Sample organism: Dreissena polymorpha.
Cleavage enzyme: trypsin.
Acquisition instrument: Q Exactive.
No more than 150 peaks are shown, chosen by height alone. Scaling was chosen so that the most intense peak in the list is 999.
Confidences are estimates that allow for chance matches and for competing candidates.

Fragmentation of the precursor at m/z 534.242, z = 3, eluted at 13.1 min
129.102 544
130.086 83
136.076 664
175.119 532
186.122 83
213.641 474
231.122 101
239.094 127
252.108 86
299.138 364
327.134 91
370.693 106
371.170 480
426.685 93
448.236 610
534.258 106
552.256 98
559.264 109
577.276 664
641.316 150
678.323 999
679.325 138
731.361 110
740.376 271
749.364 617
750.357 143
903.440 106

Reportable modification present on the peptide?
Yes, record carbamidomethylation on C12.

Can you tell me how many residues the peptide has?
14 residues long.

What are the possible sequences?
1. GKHNDDGQATEC[+57.0215]LR [high]

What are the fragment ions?
y1+ 175.119 | b2+ 186.122 | int. HN 252.108 | b8++ 426.685 | y3+ 448.236 | b5+ 552.256 | y4-H2O+ 559.264 | y4+ 577.276 | y5+ 678.323 | y5+ iso1 679.325 | y6-H2O+ 731.361 | y6+ 749.364